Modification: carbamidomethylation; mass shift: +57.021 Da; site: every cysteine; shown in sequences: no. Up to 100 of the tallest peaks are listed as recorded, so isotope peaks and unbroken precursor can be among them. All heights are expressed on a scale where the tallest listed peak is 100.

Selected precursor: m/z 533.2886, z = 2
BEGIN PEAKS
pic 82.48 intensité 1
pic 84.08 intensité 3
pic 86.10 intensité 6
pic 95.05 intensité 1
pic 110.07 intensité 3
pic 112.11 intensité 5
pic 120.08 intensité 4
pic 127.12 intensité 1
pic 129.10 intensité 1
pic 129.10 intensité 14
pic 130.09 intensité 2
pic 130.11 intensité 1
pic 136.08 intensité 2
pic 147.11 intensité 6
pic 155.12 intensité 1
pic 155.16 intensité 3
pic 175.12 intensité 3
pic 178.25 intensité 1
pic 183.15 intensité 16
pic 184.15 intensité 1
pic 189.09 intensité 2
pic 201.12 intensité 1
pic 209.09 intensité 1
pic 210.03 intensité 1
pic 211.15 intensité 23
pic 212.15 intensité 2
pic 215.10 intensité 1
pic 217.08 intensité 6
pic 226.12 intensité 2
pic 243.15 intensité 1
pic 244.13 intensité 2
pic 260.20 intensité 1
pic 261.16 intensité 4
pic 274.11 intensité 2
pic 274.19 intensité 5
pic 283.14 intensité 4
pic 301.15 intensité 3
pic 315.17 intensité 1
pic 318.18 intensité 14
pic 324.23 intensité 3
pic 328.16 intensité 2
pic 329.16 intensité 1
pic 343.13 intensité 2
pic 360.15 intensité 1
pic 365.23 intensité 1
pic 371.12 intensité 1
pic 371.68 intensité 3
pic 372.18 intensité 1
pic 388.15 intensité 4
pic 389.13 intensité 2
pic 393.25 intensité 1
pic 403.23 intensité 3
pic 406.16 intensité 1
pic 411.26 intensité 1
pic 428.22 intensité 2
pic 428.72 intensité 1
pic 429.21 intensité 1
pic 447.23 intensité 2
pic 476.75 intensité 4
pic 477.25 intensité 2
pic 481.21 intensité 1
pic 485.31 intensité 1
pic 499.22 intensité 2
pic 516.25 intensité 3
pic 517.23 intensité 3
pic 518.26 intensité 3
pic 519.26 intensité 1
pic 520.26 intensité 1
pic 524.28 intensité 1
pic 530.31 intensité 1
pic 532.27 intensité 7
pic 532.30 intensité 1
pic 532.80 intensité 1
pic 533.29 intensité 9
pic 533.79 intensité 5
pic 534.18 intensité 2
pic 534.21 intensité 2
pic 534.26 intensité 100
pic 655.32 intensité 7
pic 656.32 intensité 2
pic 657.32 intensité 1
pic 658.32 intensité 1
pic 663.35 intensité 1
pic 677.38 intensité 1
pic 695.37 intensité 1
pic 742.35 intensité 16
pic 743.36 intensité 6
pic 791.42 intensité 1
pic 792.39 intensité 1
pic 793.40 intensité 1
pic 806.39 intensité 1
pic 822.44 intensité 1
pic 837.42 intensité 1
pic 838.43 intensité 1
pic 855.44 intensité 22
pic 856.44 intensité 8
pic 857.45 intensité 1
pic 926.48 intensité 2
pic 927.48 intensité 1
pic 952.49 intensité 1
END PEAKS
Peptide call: (+26.02)-IALSHDEVR
Estimated probability: 0.55
Not ruled out: another sequence or form (confidence 0.45)
Measured neutral mass: 1064.563 Da
Peaks accounted for:
* 175.12 = y1
* 274.19 = y2
* 403.23 = y3
* 518.26 = y4
* 655.32 = y5
* 328.16 = y5 2+
* 742.35 = y6
* 371.68 = y6 2+
* 855.44 = y7
* 428.22 = y7 2+
* 926.48 = y8
* 211.15 = b2
* 324.23 = b3
* 411.26 = b4
* 663.35 = b6
* 792.39 = b7
* 837.42 = y7-H2O
* 393.25 = b4-H2O
* 530.31 = b5-H2O
* 112.11 = a1
* 183.15 = a2
* 524.28 = precursor-H2O 2+
* 533.29 = precursor 2+
* 201.12 = internal LS
* 481.21 = internal HDEV
* 86.10 = imm. L/I
* 110.07 = imm. H
* 184.15 = a2 M+1
* 212.15 = b2 M+1
* 372.18 = y6 2+ M+1
* 428.72 = y7 2+ M+1
* 519.26 = y4 M+1
* 533.79 = precursor 2+ M+1
* 656.32 = y5 M+1
* 743.36 = y6 M+1
* 793.40 = b7 M+1
* 838.43 = y7-H2O M+1
* 856.44 = y7 M+1
* 857.45 = y7 M+2
* 927.48 = y8 M+1

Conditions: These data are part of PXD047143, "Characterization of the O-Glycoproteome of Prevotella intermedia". Derived from Prevotella intermedia ATCC 25611 = DSM 20706. The sample: strain: ATCC 25611. Proteins were cut into peptides with trypsin. Data were collected with HCD fragmentation on Orbitrap Fusion Lumos.